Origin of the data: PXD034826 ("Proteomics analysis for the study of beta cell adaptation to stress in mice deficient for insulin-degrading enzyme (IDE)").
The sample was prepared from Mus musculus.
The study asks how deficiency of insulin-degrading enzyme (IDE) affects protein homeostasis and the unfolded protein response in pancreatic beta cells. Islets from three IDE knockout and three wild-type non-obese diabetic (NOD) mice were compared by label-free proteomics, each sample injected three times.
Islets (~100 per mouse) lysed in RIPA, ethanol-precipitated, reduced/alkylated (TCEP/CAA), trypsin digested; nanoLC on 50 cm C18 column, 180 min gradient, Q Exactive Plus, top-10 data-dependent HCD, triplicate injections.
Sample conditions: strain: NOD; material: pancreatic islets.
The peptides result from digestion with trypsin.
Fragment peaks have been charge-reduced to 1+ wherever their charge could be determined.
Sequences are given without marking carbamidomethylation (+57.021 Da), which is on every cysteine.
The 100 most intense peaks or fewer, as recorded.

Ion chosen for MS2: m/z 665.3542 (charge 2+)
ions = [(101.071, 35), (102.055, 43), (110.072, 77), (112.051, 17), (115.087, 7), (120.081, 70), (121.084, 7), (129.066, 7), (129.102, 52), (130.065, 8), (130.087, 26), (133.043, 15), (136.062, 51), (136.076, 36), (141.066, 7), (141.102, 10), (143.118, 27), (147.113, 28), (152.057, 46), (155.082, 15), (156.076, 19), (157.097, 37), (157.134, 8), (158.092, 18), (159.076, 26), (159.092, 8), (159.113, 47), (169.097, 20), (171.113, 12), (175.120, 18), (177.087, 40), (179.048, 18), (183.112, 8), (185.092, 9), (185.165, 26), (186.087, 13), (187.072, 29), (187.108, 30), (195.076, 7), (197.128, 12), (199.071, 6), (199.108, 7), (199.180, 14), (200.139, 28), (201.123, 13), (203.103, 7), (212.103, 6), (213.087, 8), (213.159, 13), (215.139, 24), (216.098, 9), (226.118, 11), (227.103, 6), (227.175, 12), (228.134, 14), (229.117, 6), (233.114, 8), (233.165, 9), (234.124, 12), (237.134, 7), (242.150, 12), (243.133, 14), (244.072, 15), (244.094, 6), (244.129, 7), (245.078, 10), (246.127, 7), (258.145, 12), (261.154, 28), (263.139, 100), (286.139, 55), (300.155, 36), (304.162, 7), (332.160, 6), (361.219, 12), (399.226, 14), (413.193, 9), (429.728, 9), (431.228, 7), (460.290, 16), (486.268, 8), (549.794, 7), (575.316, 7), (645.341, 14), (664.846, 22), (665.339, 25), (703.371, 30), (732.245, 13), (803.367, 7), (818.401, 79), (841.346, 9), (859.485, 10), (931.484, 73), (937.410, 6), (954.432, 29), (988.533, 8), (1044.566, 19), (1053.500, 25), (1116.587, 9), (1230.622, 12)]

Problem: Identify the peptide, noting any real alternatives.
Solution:
#1 VGELLDQDVVSR (confidence 99%)

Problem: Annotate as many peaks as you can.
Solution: imm(Q) = 101.071, imm(E) = 102.055, a2 = 129.102, b2 = 157.097, y1-NH3 = 158.092, y1 = 175.120, a3 = 258.145, b3 = 286.139, int. GEL = 300.155, y3 = 361.219, b4 = 399.226, y4 = 460.290, y5 = 575.316, y6 = 703.371, y7 = 818.401, y8 = 931.484, y9 = 1044.566, y11 = 1230.622

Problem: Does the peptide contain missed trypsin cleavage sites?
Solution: There are none.

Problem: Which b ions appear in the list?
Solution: b2, b3 and b4.